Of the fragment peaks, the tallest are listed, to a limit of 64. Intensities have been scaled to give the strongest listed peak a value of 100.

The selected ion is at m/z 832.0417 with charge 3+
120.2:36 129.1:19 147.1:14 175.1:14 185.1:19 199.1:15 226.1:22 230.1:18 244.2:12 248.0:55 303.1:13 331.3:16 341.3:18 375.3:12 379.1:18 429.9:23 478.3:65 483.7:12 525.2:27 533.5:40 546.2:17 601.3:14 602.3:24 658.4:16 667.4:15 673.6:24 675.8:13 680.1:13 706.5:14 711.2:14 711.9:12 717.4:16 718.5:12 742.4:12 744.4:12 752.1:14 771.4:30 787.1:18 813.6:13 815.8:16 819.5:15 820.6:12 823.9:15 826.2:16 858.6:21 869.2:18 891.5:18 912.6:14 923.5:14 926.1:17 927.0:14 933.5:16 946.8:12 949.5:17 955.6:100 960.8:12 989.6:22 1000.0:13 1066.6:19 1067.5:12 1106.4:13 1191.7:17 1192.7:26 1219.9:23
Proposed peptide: (+43.01)-GFMTTIHSYTNDQPSLDQMHK, 35%
Measured neutral mass: 2493.103 Da
Labelled peaks: {"147.1": "y1", "658.4": "y5", "771.4": "y6", "858.6": "y7", "429.9": "y7++", "955.6": "y8", "478.3": "y8++", "601.3": "y15+++", "248.0": "b2", "379.1": "b3", "706.5": "b12++", "1106.4": "b19++", "129.1": "y1-H2O", "525.2": "y4-H2O", "1066.6": "y9-NH3", "230.1": "b2-H2O", "826.2": "precursor-H2O+++", "120.2": "imm F", "1067.5": "y9-NH3 M+1"}

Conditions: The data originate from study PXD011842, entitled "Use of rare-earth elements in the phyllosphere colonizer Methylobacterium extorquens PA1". Species sampled: Methylorubrum extorquens PA1. The sample: strain: PA1; material: bacterial cells. Enzymatic digestion was performed using trypsin. Instrument: Orbitrap Fusion (fragmentation by HCD). Fragment m/z values are accurate only to about 0.5.